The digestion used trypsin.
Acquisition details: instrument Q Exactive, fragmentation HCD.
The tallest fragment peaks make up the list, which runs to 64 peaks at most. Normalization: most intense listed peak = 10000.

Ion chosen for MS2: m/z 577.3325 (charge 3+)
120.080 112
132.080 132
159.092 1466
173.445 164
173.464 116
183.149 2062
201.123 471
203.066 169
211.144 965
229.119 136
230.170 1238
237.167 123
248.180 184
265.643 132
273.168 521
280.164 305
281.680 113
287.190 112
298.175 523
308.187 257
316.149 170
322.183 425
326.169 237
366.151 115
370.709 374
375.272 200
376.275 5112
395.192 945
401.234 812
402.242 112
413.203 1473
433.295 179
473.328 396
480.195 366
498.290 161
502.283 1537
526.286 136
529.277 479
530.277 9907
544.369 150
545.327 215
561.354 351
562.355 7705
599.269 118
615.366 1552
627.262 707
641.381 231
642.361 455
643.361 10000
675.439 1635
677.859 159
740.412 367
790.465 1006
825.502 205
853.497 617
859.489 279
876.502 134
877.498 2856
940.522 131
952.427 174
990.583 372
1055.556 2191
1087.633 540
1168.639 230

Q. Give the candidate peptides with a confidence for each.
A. [TMT6plex]-GNEIPISDLWK[TMT6plex], near certain

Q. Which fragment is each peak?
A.
y(1) +K[TMT6plex]: 376.28
y(2) +W: 562.36
y(2)(2+): 281.68
y(3) +L: 675.44
y(4) +D: 790.47
y(5) +S: 877.50
y(6) +I: 990.58
y(7) +P: 1087.63
b(1) +[TMT6plex]-G: 287.19
b(2) +N: 401.23
b(3) +E: 530.28
b(4) +I: 643.36
b(5) +P: 740.41
b(6) +I: 853.50
b(7) +S: 940.52
b(8) +D: 1055.56
b(9) +L: 1168.64
y(2)-NH3: 545.33
y(2)-NH3(2+): 273.17
y(5)-H2O: 859.49
a(3): 502.28
a(4): 615.37
a(6): 825.50
int. IP-CO: 183.15
int. IS: 201.12
int. SD: 203.07
int. IP: 211.14
int. DL: 229.12
int. PIS-H2O: 280.16
int. PIS: 298.18
int. ISD: 316.15
int. PISD: 413.20
int. PISDL: 526.29
W immonium: 159.09
tag ion: 230.17

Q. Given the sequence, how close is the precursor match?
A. -3.4 ppm, based on a calculated m/z of 577.3345.

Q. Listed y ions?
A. y1, y2, y3, y4, y5, y6 and y7.